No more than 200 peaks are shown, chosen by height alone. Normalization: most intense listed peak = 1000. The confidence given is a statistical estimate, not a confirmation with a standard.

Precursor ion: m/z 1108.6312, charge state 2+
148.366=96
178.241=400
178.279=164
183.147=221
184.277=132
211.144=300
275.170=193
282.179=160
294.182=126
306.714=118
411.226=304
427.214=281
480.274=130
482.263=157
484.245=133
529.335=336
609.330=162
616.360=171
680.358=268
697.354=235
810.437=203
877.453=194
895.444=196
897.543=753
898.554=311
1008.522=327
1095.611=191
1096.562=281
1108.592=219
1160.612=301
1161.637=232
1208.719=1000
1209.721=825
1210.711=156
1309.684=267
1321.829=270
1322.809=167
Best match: PTPLAEASQIPTIPALSPLTAK
Probability correct: 90%
PTMs: none | Molecular formula: C101H170N24O31 | Matched intensity: 58% | Bonds covered: 8 of 21 | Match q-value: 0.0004 | Neutral mass: 2215.248 Da | Specificity: one end was not made by the enzyme
Labelled peaks: 1208.719 y12, 1209.721 y12 M+1, 897.543 y9, 529.335 y5, 1008.522 b10, 898.554 y9 M+1, 211.144 internal-PL, 1321.829 y13, 680.358 b7, 183.147 internal-PL-CO, 895.444 b9, 877.453 b9-H2O, 616.360 y6, 609.330 b6, 282.179 internal-PLA, 482.263 internal-PLAEA, 480.274 b5

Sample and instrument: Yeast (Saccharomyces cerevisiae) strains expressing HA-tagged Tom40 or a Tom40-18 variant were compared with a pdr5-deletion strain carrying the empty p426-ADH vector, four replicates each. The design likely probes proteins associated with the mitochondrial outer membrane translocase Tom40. Conditions of this sample: organism: Saccharomyces cerevisiae. Enzymatic digestion was performed using trypsin. Fragmented using HCD.